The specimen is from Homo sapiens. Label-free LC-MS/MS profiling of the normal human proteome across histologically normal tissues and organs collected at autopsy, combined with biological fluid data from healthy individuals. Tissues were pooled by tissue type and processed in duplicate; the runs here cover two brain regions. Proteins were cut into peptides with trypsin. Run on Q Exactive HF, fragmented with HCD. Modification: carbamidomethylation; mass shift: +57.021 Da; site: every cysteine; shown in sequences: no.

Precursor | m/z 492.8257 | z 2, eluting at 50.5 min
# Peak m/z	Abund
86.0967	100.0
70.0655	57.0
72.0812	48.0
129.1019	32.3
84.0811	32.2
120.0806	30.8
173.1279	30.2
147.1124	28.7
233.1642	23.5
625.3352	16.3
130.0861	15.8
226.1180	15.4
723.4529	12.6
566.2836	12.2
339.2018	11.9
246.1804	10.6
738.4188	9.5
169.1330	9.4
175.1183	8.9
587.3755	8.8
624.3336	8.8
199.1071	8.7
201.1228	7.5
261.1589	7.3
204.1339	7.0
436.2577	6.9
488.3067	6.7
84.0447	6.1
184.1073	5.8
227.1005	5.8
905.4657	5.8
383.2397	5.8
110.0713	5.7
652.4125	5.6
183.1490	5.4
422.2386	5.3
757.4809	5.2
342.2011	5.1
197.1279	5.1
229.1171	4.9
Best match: KVDLVLLGK
Conf.: 0.60
Peak annotations: immonium L/I at 86.10, immonium V at 72.08, y1-H2O at 129.10, immonium K-NH3 at 84.08, y1 at 147.11, y1-NH3 at 130.09, y2 at 204.13, y7 at 757.48